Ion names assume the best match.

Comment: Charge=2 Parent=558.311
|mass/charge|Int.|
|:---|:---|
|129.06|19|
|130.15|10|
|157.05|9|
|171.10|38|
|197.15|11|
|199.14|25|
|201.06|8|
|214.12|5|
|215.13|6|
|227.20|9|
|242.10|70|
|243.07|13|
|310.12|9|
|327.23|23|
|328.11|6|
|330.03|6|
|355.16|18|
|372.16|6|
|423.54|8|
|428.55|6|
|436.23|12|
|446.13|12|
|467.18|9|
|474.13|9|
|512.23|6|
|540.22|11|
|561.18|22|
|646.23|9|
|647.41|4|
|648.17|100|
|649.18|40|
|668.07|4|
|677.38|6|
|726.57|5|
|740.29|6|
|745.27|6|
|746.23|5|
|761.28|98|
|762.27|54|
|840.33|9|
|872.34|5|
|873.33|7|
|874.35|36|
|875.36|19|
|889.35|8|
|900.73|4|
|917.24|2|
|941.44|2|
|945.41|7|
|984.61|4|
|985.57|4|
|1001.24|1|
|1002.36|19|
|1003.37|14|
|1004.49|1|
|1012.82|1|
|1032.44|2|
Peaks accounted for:
157.05,y1-H2O
171.10,b2
215.13,y2-NH3
242.10,b3
327.23,a4
355.16,b4
372.16,y7-H2O²⁺
474.13,y4
561.18,y5
648.17,y6
649.18,y6 isotope
761.28,y7
762.27,y7 isotope
874.35,y8
875.36,y8 isotope
941.44,b10
945.41,y9
1002.36,y10
1003.37,y10 isotope
Proposed peptide: LGAILSSNQGR
Probability correct: 99%
Chemical formula: C46H82N16O16
Theoretical neutral mass: 1114.6095 Da
Intensity explained: 68%
Cleavages seen: 8 of 10
Measured neutral mass: 1114.607 Da

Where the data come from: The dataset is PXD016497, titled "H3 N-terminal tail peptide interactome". Organism: Xenopus laevis. Recorded for this sample: material: egg extract; extract: biotinylated H3.3 N-terminal tail peptide pull-down, streptavidin beads. Proteolytic enzyme: trypsin. Instrument: Orbitrap Fusion, HCD. MS2 resolution: low (0.5 m/z tolerance).